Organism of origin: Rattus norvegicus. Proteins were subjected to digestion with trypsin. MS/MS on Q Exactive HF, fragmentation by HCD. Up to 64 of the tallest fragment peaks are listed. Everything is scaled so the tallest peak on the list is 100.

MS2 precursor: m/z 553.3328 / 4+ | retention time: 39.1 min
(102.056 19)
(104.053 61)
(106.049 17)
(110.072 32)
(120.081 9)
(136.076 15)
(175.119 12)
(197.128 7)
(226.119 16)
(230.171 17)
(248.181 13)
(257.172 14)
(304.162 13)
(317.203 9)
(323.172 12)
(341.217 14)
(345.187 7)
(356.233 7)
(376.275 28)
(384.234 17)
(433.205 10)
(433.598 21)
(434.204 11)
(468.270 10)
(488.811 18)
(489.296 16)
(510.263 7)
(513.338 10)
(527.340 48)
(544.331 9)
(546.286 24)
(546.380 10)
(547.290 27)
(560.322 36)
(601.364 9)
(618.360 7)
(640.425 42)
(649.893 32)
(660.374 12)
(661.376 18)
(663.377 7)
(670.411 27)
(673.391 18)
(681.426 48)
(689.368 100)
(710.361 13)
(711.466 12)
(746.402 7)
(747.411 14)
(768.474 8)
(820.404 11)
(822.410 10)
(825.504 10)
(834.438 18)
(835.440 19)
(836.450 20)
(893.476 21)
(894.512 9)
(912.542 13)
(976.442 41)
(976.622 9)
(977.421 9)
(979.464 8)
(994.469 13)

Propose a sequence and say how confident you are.
[TMT6plex]-SPLLAGGSPPQPVVPAHK[TMT6plex]
Confidence: 0.99

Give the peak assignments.
527.34 is b3 | 681.43 is y4 | 640.43 is b4 | 649.89 is y10^2+ | 110.07 is imm H | 376.28 is y1 | 433.60 is y10^3+ | 488.81 is y7^2+ | 230.17 is tag ion | 257.17 is y2^2+ | 341.22 is y4^2+ | 912.54 is b8 | 323.17 is internal-PPQ | 711.47 is b5 | 825.50 is b7 | 513.34 is y2 | 544.33 is y8-NH3^2+ | 601.36 is y9^2+ | 317.20 is b1 | 976.62 is y7 | 768.47 is b6 | 618.36 is internal-PPQPVV